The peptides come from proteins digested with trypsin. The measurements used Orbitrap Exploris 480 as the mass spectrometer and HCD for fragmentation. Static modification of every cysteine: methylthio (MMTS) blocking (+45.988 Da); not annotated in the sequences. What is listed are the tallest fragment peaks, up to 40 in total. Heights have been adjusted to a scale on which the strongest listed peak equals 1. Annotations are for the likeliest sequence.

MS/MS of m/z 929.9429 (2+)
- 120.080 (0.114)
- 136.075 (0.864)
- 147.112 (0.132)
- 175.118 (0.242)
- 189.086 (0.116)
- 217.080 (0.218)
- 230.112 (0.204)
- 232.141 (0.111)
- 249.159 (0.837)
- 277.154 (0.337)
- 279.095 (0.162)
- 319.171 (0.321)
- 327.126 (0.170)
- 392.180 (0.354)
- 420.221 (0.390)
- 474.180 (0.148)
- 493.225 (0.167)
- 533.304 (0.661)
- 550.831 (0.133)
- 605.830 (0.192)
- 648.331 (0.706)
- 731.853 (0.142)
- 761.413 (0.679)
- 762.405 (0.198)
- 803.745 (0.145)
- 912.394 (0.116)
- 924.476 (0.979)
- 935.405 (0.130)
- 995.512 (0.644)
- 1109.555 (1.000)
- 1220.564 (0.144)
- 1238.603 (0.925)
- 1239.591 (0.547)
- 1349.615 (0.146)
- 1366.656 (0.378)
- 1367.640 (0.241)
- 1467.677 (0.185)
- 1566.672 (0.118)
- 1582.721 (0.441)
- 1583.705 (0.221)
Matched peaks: {"175.12": "y1+", "232.14": "y2+", "319.17": "y3+", "420.22": "y4+", "533.30": "y5+", "648.33": "y6+", "761.41": "y7+", "924.48": "y8+", "995.51": "y9+", "1109.56": "y10+", "1238.60": "y11+", "1366.66": "y12+", "1582.72": "y14+", "277.15": "b2+", "392.18": "b3+", "493.23": "b4+", "935.41": "b8+", "1349.62": "y12-NH3+", "249.16": "a2+", "189.09": "internal-TS", "217.08": "internal-DT", "230.11": "internal-TQ", "279.10": "internal-YD", "474.18": "internal-DTQE", "136.08": "immonium Y"}
Top hit: LYDTQENAYLDLTSGR (99%)
Modifications: none; Monoisotopic mass: 1857.8745 Da; Mass error: -1.7 ppm; Share of listed intensity explained: 80%; Precursor neutral mass: 1857.871 Da; Stretches of unproven order: L1-Y2